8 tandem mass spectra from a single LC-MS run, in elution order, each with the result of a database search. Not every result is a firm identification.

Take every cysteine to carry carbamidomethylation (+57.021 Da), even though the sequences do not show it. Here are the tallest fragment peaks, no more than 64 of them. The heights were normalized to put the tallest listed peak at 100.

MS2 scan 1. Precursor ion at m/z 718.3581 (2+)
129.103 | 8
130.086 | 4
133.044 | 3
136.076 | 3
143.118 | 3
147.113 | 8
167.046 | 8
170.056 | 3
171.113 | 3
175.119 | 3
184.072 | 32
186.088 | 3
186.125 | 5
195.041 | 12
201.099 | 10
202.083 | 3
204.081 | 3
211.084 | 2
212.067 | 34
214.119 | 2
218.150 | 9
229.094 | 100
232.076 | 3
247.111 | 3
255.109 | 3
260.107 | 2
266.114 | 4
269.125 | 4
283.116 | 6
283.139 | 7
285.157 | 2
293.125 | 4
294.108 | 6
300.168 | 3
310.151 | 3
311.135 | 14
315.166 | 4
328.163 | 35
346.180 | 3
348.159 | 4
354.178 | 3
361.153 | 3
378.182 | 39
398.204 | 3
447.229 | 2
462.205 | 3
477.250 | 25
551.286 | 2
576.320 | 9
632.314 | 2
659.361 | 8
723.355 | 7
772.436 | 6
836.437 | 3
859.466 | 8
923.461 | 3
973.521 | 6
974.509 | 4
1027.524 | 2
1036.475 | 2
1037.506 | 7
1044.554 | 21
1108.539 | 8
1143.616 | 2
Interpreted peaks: 147.113 = y1 | 218.150 = y2 | 378.182 = y3 | 477.250 = y4 | 576.320 = y5 | 723.355 = y6 | 836.437 = y7 | 1037.506 = y9 | 229.094 = b2 | 328.163 = b3 | 129.103 = y1-H2O | 130.086 = y1-NH3 | 361.153 = y3-NH3 | 772.436 = y7-CH4SO | 973.521 = y9-CH4SO | 1044.554 = y10-CH4SO | 1143.616 = y11-CH4SO | 211.084 = b2-H2O | 212.067 = b2-NH3 | 310.151 = b3-H2O | 311.135 = b3-NH3 | 201.099 = a2 | 300.168 = a3 | 143.118 = int VA-CO | 171.113 = int VA | 184.072 = int NS-H2O | 186.088 = int AN | 186.125 = int NV-CO | 202.083 = int NS | 204.081 = int CA-CO | 214.119 = int NV | 232.076 = int CA | 247.111 = int M(ox)V | 260.107 = int VC | 285.157 = int NVA | 315.166 = int NSL | 346.180 = int M(ox)VV | 348.159 = int SLM(ox) | 447.229 = int SLM(ox)V | 462.205 = int NSLM(ox) | 133.044 = immonium C(cam)
Call: NNVANSLM(ox)VVCAK (confident)
Calculated monoisotopic mass: 1434.6959 Da; Error: +4.0 ppm; Observed mass: 1434.702 Da

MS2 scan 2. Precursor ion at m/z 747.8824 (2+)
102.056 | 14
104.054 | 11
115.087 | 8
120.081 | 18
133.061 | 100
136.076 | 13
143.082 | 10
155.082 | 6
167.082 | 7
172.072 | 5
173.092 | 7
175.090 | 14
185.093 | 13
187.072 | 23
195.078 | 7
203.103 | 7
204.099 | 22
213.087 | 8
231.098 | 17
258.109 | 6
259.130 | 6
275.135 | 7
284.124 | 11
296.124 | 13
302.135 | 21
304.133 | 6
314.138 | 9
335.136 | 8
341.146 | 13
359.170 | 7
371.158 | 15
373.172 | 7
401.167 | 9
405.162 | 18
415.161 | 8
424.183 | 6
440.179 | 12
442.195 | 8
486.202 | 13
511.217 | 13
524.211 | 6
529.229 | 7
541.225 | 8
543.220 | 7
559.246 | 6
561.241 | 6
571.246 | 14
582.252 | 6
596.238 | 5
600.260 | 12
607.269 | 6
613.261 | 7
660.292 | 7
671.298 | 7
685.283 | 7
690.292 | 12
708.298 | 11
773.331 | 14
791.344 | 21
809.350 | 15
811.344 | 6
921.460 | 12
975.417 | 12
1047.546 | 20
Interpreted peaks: 1047.546 = y10 | 335.136 = b3 | 136.076 = immonium Y
Call: YGNISDTSIGAIQR (possible)
Observed mass: 1493.750 Da

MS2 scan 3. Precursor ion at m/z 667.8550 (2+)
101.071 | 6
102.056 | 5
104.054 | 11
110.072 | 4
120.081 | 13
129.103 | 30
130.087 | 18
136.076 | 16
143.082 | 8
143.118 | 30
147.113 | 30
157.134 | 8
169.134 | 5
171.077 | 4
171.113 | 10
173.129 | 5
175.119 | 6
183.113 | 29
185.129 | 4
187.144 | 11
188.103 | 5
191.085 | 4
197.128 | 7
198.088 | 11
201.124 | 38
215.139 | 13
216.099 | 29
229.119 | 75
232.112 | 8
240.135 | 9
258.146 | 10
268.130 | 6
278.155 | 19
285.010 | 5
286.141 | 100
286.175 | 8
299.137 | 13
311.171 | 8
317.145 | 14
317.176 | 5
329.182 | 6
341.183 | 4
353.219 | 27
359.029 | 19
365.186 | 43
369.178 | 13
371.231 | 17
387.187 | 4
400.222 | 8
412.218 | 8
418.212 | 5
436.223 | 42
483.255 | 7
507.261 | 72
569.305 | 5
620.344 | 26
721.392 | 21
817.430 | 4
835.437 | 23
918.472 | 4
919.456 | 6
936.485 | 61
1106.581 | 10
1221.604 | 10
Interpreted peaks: 147.113 = y1 | 278.155 = y2 | 365.186 = y3 | 436.223 = y4 | 507.261 = y5 | 620.344 = y6 | 721.392 = y7 | 835.437 = y8 | 936.485 = y9 | 1106.581 = y11 | 229.119 = b2 | 286.141 = b3 | 129.103 = y1-H2O | 130.087 = y1-NH3 | 418.212 = y4-H2O | 817.430 = y8-H2O | 918.472 = y9-H2O | 919.456 = y9-NH3 | 268.130 = b3-H2O | 201.124 = a2 | 258.146 = a3 | 143.082 = int AA | 143.118 = int GL-CO | 157.134 = int IA-CO | 171.113 = int GL | 185.129 = int IA | 187.144 = int LT-CO | 188.103 = int TN-CO | 197.128 = int LT-H2O | 198.088 = int TN-H2O | 215.139 = int LT | 216.099 = int TN | 286.175 = int TIA | 299.137 = int TNT-H2O | 311.171 = int LTN-H2O | 317.145 = int TNT | 329.182 = int LTN | 387.187 = int DGLT | 400.222 = int NTIA | 104.054 = immonium M
Call: LDGLTNTIAASMK (confident)
Calculated monoisotopic mass: 1333.6912 Da; Error: +3.2 ppm; Observed mass: 1333.695 Da

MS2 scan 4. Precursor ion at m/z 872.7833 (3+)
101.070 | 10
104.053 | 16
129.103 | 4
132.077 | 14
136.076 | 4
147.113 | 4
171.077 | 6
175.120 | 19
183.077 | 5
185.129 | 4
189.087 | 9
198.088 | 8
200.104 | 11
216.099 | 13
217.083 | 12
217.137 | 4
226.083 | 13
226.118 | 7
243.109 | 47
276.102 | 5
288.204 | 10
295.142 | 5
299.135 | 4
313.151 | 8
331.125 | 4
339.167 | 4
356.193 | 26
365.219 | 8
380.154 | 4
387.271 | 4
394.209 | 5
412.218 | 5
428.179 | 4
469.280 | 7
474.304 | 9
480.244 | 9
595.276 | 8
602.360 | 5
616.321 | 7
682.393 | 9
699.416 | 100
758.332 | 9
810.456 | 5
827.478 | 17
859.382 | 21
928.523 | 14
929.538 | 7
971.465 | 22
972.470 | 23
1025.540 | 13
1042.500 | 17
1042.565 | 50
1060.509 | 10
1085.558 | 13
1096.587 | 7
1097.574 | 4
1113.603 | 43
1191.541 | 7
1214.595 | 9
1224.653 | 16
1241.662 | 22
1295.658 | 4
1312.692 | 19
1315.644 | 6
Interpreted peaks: 175.120 = y1 | 288.204 = y2 | 387.271 = y3 | 474.304 = y4 | 602.360 = y5 | 699.416 = y6 | 827.478 = y7 | 928.523 = y8 | 1042.565 = y9 | 1113.603 = y10 | 1241.662 = y11 | 1312.692 = y12 | 243.109 = b2 | 356.193 = b3 | 469.280 = b4 | 1060.509 = b10 | 1191.541 = b11 | 682.393 = y6-NH3 | 810.456 = y7-NH3 | 1025.540 = y9-NH3 | 1096.587 = y10-NH3 | 226.083 = b2-NH3 | 339.167 = b3-NH3 | 971.465 = b9-H2O | 1042.500 = b10-H2O | 185.129 = int LA | 198.088 = int QS-H2O | 200.104 = int AQ | 216.099 = int QS | 226.118 = int QP | 276.102 = int M(ox)Q | 295.142 = int PQS-H2O | 313.151 = int PQS | 412.218 = int PQSV | 101.070 = immonium Q | 104.053 = immonium M | 972.470 = b9-H2O+i
Call: NQILM(ox)QSGTAMLAQANTQPQSVIR (confident)
Calculated monoisotopic mass: 2615.3160 Da; Error: +4.6 ppm; Observed mass: 2615.328 Da

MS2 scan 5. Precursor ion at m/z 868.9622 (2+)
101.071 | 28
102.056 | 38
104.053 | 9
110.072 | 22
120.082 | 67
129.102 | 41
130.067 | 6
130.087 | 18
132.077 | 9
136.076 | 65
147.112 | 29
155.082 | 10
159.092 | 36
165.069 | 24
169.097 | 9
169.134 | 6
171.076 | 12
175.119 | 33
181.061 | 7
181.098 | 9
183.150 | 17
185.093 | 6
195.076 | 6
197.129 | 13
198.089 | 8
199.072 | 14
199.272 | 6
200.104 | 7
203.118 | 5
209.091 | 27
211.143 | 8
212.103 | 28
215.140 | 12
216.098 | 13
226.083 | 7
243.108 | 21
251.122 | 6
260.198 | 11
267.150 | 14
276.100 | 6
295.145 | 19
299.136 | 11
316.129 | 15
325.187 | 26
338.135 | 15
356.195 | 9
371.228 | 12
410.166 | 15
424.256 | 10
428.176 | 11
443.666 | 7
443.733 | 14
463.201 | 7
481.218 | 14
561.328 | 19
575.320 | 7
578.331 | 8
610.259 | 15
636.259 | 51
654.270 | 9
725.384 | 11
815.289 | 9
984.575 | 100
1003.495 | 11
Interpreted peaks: 147.112 = y1 | 260.198 = y2 | 561.328 = y5 | 984.575 = y9 | 209.091 = b2 | 338.135 = b3 | 654.270 = b6 | 129.102 = y1-H2O | 130.087 = y1-NH3 | 371.228 = y3-H2O | 636.259 = b6-H2O | 181.098 = a2 | 325.187 = int PIN | 424.256 = int VPIN | 101.071 = immonium Q | 102.056 = immonium E
Call: (pyro)-QPESQTVPINVTAEIK (probable)
Calculated monoisotopic mass: 1735.8992 Da; Error: +6.1 ppm; Observed mass: 1735.910 Da

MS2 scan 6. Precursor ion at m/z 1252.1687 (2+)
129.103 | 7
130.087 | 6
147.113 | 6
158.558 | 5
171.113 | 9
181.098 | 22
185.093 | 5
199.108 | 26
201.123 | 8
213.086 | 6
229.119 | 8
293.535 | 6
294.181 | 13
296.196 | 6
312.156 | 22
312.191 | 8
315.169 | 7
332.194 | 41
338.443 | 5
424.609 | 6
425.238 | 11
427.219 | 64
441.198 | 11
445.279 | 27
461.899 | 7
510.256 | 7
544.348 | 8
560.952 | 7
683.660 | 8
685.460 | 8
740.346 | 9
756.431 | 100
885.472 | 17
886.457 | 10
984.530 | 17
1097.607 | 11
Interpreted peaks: 147.113 = y1 | 332.194 = y3 | 445.279 = y4 | 544.348 = y5 | 756.431 = y7 | 885.472 = y8 | 984.530 = y9 | 201.123 = b2 | 129.103 = y1-H2O | 130.087 = y1-NH3 | 315.169 = y3-NH3 | 296.196 = b3-H2O | 171.113 = int PT-CO | 181.098 = int PT-H2O | 185.093 = int PD-CO | 199.108 = int PT | 213.086 = int PD | 229.119 = int LD | 294.181 = int IPT-H2O | 312.156 = int PDV | 312.191 = int IPT | 425.238 = int PDVI | 427.219 = int PTLD | 441.198 = int VEPD
Call: ISIPTLDTTESFTIVEPDVINAK (probable)
Calculated monoisotopic mass: 2502.3105 Da; Error: +4.9 ppm; Observed mass: 2502.323 Da

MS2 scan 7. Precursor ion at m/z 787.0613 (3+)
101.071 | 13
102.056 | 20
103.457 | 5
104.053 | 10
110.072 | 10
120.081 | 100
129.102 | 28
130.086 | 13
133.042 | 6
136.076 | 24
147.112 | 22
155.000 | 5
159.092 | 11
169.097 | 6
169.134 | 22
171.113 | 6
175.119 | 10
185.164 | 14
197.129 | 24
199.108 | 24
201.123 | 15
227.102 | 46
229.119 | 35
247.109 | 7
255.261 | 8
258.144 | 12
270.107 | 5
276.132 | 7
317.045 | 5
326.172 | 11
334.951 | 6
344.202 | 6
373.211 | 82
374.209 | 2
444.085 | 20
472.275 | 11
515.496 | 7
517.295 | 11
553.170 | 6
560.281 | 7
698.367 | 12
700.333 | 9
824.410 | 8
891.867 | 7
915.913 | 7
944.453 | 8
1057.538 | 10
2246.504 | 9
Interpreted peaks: 147.112 = y1 | 373.211 = y3 | 472.275 = y4 | 698.367 = y6 | 944.453 = y8 | 1057.538 = y9 | 229.119 = b2 | 129.102 = y1-H2O | 130.086 = y1-NH3 | 258.144 = y2-H2O | 201.123 = a2 | 169.134 = int PV-CO | 171.113 = int TP-CO | 197.129 = int PV | 199.108 = int TP | 227.102 = int PE | 276.132 = int FQ | 326.172 = int PEV | 101.071 = immonium Q | 102.056 = immonium E | 104.053 = immonium M | 120.081 = immonium F
Call: VEMAGETPVFQILDMPEVPEK (probable)
Calculated monoisotopic mass: 2358.1487 Da; Error: +5.7 ppm; Observed mass: 2358.162 Da

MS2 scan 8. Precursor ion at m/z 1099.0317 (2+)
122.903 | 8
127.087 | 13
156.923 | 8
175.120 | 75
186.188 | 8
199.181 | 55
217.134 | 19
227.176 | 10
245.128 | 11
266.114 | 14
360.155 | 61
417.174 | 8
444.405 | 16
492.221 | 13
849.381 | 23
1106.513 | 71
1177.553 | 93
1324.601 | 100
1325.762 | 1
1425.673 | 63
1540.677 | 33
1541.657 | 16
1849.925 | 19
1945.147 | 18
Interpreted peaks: 175.120 = y1 | 492.221 = y4 | 849.381 = y7 | 1106.513 = y10 | 1177.553 = y11 | 1324.601 = y12 | 1425.673 = y13 | 1540.677 = y14 | 227.176 = b2 | 199.181 = a2 | 217.134 = int PF-CO | 245.128 = int PF | 360.155 = int PFD | 417.174 = int GPFD
Call: IIEGPFDTFAGTVEEVMADR (probable)
Calculated monoisotopic mass: 2196.0409 Da; Error: +3.6 ppm; Observed mass: 2196.049 Da

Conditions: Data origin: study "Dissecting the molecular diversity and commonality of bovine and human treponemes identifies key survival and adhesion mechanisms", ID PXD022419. Experimental condition: material: cell pellet. Proteolysis was carried out with trypsin. The measurements were made on Q Exactive.